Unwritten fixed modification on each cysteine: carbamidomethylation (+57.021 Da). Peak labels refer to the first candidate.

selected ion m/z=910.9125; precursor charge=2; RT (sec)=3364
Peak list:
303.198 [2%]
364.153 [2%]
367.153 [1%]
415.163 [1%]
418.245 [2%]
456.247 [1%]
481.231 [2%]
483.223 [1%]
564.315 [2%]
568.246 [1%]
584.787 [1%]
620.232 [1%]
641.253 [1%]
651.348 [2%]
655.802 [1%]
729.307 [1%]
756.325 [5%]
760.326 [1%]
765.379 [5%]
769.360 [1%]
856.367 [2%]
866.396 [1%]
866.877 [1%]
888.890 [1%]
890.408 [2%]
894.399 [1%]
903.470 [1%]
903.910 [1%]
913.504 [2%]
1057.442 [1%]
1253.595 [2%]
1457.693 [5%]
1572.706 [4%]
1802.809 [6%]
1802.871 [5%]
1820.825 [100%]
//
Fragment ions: {"y3": 303.20, "b3": 364.15, "y5": 564.32, "b5": 568.25, "y6": 651.35, "y12++": 655.80, "b7": 756.33, "y7": 765.38, "y11": 1253.60, "y13": 1457.69, "y14": 1572.71, "parent": 1820.83}
Best hit: TFDFGSTYHNSFNGVK
Reliability: very strong
Modifications: none | Molecular formula: C83H113N21O26 | Calculated mass: 1819.8166 Da | Mass error: -3.4 ppm | Explained intensity: 76% | Taxon: Flavobacterium johnsoniae | Precursor neutral mass: 1819.810 Da | Stretches of unproven order: T1-F2, S6-T7, Y8-H9, F12-N13, G14-K16

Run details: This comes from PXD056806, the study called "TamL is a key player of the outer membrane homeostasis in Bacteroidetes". In terms of species, the sample is from Flavobacterium johnsoniae. Recorded for this sample: medium: CYE medium. Proteolysis: trypsin. The instrument used was timsTOF Pro.